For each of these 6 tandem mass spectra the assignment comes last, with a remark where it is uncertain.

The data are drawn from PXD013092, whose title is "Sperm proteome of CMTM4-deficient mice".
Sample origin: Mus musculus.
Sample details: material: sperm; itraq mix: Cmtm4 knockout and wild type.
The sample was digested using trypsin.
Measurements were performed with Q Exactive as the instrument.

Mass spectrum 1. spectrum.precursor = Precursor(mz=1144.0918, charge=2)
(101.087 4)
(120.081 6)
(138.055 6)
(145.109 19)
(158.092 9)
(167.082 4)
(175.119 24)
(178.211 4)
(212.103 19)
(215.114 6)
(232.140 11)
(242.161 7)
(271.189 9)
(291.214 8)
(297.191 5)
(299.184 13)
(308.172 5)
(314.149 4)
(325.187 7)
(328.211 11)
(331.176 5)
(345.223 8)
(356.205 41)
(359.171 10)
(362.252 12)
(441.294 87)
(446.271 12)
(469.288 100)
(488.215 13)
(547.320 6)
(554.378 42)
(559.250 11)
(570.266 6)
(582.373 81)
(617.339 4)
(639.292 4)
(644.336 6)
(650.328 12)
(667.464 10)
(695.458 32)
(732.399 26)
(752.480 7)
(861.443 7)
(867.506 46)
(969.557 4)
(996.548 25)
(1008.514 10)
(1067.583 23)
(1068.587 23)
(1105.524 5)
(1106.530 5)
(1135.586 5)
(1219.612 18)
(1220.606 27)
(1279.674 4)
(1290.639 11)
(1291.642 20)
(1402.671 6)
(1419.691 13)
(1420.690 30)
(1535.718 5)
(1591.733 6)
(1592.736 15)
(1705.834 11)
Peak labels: y1+ +R = 175.119; y2+ +G = 232.140; y3+ +I = 345.223; y4+ +T = 446.271; y5+ +T = 547.320; y7+ +AN = 732.399; y8+ +E = 861.443; y9+ +F = 1008.514; y11+ +PN = 1219.612; y12+ +A = 1290.639; y13+ +E = 1419.691; y15+ +GD = 1591.733; b1+ +[iTRAQ4plex]-P = 242.161; b2+ +G = 299.184; b3+ +G = 356.205; b4+ +L = 469.288; b5+ +L = 582.373; b6+ +L = 695.458; b7+ +G = 752.480; b8+ +D = 867.506; b9+ +E = 996.548; b10+ +A = 1067.583; y1-NH3+ = 158.092; y2-NH3+ = 215.114; y6-NH3+ = 644.336; y10-NH3+ = 1105.524; y13-NH3+ = 1402.671; a2+ = 271.189; a3+ = 328.211; a4+ = 441.294; a5+ = 554.378; a6+ = 667.464; int(PN) = 212.103; int(PNF) = 359.171; int(PNFE) = 488.215; int(PNFEA) = 559.250; F immonium = 120.081; cleaved tag = 145.109; b10+ M+1 = 1068.587; y10-NH3+ M+1 = 1106.530; y11+ M+1 = 1220.606; y12+ M+1 = 1291.642; y13+ M+1 = 1420.690; y15+ M+1 = 1592.736
Proposed peptides: {"[iTRAQ4plex]-PGGLLLGDEAPNFEANTTIGR picked at isotope +1": 0.85}
Chemical formula: C97[13C]3H160N27[15N]O33; Bonds covered: 18 of 20; Protein match: Peroxiredoxin-6 (Prdx6, O08709); Protein positions: 2-22; Taxon: Mus musculus

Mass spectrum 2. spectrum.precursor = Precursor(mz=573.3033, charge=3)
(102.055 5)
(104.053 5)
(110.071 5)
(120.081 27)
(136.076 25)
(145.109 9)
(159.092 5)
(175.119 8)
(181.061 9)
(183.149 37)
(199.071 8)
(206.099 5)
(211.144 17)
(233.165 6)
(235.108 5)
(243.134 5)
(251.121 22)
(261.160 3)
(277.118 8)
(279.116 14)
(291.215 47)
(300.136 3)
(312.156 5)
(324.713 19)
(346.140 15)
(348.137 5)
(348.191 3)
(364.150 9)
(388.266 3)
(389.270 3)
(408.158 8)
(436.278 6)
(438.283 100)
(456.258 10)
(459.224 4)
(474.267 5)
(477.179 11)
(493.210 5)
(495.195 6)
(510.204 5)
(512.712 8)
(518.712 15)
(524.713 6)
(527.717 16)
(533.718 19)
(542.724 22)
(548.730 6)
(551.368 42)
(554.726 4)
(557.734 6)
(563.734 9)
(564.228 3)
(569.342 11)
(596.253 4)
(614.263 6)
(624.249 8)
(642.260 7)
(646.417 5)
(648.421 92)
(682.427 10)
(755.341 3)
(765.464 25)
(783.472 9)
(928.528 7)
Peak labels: y1+ +K[iTRAQ4plex] = 291.215; y2+ +F = 438.283; y3+ +L = 551.368; y4+ +P = 648.421; y4++ = 324.713; b2+ +MF = 279.116; b3+ +E = 408.158; b4+ +S = 495.195; b5+ +F = 642.260; b6+ +I = 755.341; b4-H2O+ = 477.179; b5-H2O+ = 624.249; a2+ = 251.121; a5+ = 614.263; int(PL-CO) = 183.149; int(PL) = 211.144; int(FI-CO) = 233.165; int(SF) = 235.108; int(IE) = 243.134; int(FI) = 261.160; int(FE) = 277.118; int(FES-H2O) = 346.140; int(SFI) = 348.191; int(FES) = 364.150; E immonium = 102.055; M immonium = 104.053; F immonium = 120.081; cleaved tag = 145.109
Proposed peptides: {"MFESFIESVPLFK[iTRAQ4plex]": 0.99}
Chemical formula: C80[13C]3H124N15[15N]O21S; Bonds covered: 9 of 12; Protein match: cAMP-dependent protein kinase type II-alpha regulatory subunit (Prkar2a, P12367); Protein positions: 248-260; Taxon: Mus musculus

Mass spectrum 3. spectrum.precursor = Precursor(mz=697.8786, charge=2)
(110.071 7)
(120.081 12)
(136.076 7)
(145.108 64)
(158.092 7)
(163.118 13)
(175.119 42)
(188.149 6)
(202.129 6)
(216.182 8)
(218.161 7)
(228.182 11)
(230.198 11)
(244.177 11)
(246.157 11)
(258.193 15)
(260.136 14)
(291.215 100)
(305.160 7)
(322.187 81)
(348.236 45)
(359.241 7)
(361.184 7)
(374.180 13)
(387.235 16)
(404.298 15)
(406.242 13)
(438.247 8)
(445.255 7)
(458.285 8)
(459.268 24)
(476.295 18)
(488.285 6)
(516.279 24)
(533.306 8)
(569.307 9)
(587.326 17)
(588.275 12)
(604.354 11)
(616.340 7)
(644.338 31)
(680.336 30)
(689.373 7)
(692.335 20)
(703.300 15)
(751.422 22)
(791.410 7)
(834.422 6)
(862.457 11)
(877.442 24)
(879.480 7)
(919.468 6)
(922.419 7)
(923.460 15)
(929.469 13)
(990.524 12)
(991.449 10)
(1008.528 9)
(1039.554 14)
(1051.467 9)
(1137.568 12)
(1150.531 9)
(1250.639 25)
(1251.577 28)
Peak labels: y1+ +K[iTRAQ4plex] = 291.215; y2+ +G = 348.236; y3+ +Q = 476.295; y4+ +Q = 604.354; y5+ +F = 751.422; y6+ +Q = 879.480; y7+ +E = 1008.528; y8+ +E = 1137.568; b1+ +[iTRAQ4plex]-L = 258.193; b2+ +E = 387.235; b3+ +E = 516.279; b4+ +Q = 644.338; b5+ +F = 791.410; b6+ +Q = 919.468; y3-H2O+ = 458.285; y3-NH3+ = 459.268; y4-NH3+ = 587.326; y6-NH3+ = 862.457; a1+ = 230.198; a2+ = 359.241; a3+ = 488.285; a4+ = 616.340; p-NH3++ = 689.373; F immonium = 120.081; cleaved tag = 145.108
Proposed peptides: {"[iTRAQ4plex]-LEEQFQQGK[iTRAQ4plex]": 0.99}
Chemical formula: C56[13C]6H99N15[15N]2O19; Bonds covered: 8 of 8; Protein match: Small ribosomal subunit protein eS8 (Rps8, P62242); Protein positions: 162-170; Taxon: Mus musculus

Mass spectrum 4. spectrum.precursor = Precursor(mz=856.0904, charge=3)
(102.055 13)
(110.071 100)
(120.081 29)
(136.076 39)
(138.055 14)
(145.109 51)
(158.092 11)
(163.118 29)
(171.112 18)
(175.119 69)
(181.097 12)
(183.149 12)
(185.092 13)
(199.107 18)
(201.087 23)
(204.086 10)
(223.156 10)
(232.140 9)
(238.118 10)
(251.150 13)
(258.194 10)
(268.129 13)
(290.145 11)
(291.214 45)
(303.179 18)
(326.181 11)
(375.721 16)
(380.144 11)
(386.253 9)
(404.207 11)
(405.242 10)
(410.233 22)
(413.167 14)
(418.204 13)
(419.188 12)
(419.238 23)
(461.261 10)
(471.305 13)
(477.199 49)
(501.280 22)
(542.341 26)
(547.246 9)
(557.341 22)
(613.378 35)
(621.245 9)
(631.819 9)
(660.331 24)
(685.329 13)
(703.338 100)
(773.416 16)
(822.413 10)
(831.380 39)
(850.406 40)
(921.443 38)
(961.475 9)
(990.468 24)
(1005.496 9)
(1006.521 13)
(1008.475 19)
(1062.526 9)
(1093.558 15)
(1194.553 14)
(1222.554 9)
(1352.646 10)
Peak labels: y1+ +R = 175.119; y2+ +D = 290.145; y3+ +E = 419.188; y5+ +SD = 621.245; y7+ +PI = 831.380; b3+ +[iTRAQ4plex]-VIN = 471.305; b4+ +A = 542.341; b5+ +A = 613.378; b6++ +H = 375.721; b7++ +S = 419.238; b10++ +FYN[Deamidated] = 631.819; b11++ +G = 660.331; y1-NH3+ = 158.092; b7-H2O++ = 410.233; p-NH3+++ = 850.406; E immonium = 102.055; H immonium = 110.071; F immonium = 120.081; Y immonium = 136.076; cleaved tag = 145.109
Proposed peptides: {"[iTRAQ4plex]-VINAAHSFYN[Deamidated]GTTTLPISDEDR": 0.90}
Chemical formula: C109[13C]3H172N29[15N]O39; Bonds covered: 12 of 21; Protein match: GMP synthase [glutamine-hydrolyzing] (Gmps, Q3THK7); Protein positions: 296-317; Taxon: Mus musculus

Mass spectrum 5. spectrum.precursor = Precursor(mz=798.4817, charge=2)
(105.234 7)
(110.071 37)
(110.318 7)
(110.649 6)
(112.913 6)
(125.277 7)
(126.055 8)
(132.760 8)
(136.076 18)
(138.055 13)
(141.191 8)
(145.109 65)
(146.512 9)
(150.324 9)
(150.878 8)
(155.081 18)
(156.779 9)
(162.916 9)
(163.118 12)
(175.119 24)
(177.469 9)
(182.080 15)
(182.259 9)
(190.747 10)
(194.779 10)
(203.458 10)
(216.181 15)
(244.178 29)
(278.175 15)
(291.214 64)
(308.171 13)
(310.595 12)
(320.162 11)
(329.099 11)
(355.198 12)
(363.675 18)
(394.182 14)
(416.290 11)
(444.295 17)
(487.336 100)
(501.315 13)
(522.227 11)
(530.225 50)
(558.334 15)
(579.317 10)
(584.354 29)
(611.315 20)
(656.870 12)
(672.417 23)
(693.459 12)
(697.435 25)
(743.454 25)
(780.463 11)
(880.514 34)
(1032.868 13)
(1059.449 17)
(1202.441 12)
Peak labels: y1+ +K[iTRAQ4plex] = 291.214; y3+ +PV = 487.336; y5+ +GQ = 672.417; y6+ +A = 743.454; y7+ +H = 880.514; b1+ +[iTRAQ4plex]-V = 244.178; b3+ +LS = 444.295; b4+ +G = 501.315; b5-H2O+ = 584.354; b6-H2O+ = 697.435; a1+ = 216.181; int(HAGQ) = 394.182; H immonium = 110.071; cleaved tag = 145.109
Proposed peptides: {"[iTRAQ4plex]-VLSGTIHAGQPVK[iTRAQ4plex] picked at isotope +1": 0.99}
Chemical formula: C66[13C]6H123N19[15N]2O19; Bonds covered: 8 of 12; Protein match: 116 kDa U5 small nuclear ribonucleoprotein component (Eftud2, O08810); Protein positions: 495-507; Taxon: Mus musculus

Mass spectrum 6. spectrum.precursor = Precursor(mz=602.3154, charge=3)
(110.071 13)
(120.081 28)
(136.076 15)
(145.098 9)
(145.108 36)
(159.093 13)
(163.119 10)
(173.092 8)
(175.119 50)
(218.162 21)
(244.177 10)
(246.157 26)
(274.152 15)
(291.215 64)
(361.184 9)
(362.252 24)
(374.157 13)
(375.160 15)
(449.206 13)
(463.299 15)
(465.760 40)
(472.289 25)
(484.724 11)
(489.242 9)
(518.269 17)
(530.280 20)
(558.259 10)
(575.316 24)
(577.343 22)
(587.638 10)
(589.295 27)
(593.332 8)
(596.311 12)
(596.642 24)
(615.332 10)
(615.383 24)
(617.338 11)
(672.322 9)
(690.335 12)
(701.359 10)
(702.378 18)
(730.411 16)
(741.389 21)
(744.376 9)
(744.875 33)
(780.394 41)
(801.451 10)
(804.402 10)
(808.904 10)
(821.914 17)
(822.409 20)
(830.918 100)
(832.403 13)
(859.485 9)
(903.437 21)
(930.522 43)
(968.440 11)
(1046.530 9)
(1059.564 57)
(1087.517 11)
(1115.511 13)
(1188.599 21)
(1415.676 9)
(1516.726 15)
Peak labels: none made
Proposed peptides: unknown